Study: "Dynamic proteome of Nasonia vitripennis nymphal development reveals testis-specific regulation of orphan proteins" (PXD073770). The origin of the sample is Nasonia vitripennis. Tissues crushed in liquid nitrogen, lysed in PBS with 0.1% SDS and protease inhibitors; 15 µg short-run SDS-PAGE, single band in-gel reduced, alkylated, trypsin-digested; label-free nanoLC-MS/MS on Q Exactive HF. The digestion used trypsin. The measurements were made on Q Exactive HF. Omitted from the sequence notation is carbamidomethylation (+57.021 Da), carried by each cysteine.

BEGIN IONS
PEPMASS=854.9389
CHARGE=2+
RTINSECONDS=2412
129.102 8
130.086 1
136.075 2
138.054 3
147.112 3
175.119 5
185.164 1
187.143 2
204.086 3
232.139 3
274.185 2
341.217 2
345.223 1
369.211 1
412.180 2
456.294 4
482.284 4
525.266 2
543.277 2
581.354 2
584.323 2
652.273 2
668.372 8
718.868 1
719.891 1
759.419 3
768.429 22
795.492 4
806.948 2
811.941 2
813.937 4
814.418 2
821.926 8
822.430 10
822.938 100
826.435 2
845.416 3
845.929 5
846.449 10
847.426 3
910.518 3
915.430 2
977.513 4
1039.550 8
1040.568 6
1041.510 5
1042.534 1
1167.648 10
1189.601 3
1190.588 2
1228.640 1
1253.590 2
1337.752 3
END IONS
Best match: VLSRPDASTLPSM[Oxidation]YR
Probability: 0.90
Modified residues: oxidation on M13; Elemental formula: C73H121N21O24S; Monoisotopic mass: 1707.8614 Da; Precursor error: +1.1 ppm; Matched intensity: 48%; Cleavages seen: 5 of 14; Neutral mass: 1707.863 Da
What each peak is: Y immonium at 136.075 | y1 at 175.119 | a2 at 185.164 | b4 at 456.294 | y5-NH3 at 652.273 | b6 at 668.372 | parent-CH4SO++ at 822.938 | b8 at 826.435 | parent-H2O++ at 845.929 | b10 at 1040.568 | y9 at 1041.510 | y11 at 1253.590
Probable second peptide in the scan: SSPTGIKEDTLVHIGR, 2+, precursor 855.46. Ions: y2 at 232.139 | y3 at 345.223 | y4 at 482.284 | b6 at 543.277 | y5 at 581.354 | y9 at 1039.550 | y10 at 1167.648 | b12 at 1228.640 | y12 at 1337.752